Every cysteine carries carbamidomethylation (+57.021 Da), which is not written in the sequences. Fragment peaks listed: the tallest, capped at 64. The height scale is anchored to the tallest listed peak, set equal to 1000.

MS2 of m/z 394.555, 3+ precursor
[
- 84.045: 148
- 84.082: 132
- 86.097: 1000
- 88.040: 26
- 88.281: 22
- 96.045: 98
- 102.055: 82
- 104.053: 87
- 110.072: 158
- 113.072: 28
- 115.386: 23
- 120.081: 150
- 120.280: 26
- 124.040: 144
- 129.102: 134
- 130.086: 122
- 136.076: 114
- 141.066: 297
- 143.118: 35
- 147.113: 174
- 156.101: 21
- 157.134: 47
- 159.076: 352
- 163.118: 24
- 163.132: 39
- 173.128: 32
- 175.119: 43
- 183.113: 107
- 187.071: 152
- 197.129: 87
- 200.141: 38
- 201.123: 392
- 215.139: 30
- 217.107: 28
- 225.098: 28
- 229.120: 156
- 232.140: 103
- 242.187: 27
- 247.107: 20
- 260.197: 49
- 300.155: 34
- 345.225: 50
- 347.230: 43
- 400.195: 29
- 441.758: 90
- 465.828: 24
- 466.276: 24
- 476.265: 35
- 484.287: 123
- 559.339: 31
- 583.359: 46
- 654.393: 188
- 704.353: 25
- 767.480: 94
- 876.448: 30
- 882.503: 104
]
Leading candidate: GEIDLAVHSLK (confidence 99%)
Modifications: none; Molecular formula: C52H88N14O17; Calculated mass: 1180.6452 Da; Bonds covered: 9 of 10; Protein match: Porphobilinogen deaminase (hemC, A0AAD1G4J4); Organism: Helicobacter pylori; Neutral mass: 1180.643 Da; Order not shown by the fragments: G1-E2
Marked peaks:
[
- 84.045: 148 immonium E-H2O
- 84.082: 132 immonium K-NH3
- 86.097: 1000 immonium L/I
- 88.040: 26 immonium D
- 88.281: 22 none
- 96.045: 98 none
- 102.055: 82 immonium E
- 104.053: 87 none
- 110.072: 158 immonium H
- 113.072: 28 none
- 115.386: 23 none
- 120.081: 150 none
- 120.280: 26 none
- 124.040: 144 none
- 129.102: 134 y1-H2O
- 130.086: 122 y1-NH3
- 136.076: 114 none
- 141.066: 297 none
- 143.118: 35 none
- 147.113: 174 y1
- 156.101: 21 none
- 157.134: 47 none
- 159.076: 352 a2
- 163.118: 24 none
- 163.132: 39 none
- 173.128: 32 internal-SL-CO
- 175.119: 43 none
- 183.113: 107 internal-SL-H2O
- 187.071: 152 b2
- 197.129: 87 none
- 200.141: 38 none
- 201.123: 392 internal-SL
- 215.139: 30 none
- 217.107: 28 none
- 225.098: 28 internal-HS
- 229.120: 156 internal-ID
- 232.140: 103 none
- 242.187: 27 y2-H2O
- 247.107: 20 none
- 260.197: 49 y2
- 300.155: 34 b3
- 345.225: 50 none
- 347.230: 43 y3
- 400.195: 29 none
- 441.758: 90 y8++
- 465.828: 24 none
- 466.276: 24 y4-H2O
- 476.265: 35 none
- 484.287: 123 y4
- 559.339: 31 none
- 583.359: 46 y5
- 654.393: 188 y6
- 704.353: 25 none
- 767.480: 94 y7
- 876.448: 30 none
- 882.503: 104 y8
]

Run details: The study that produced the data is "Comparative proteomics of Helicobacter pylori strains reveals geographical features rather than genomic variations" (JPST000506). Sample conditions: organism: Helicobacter pylori. The protease used was trypsin.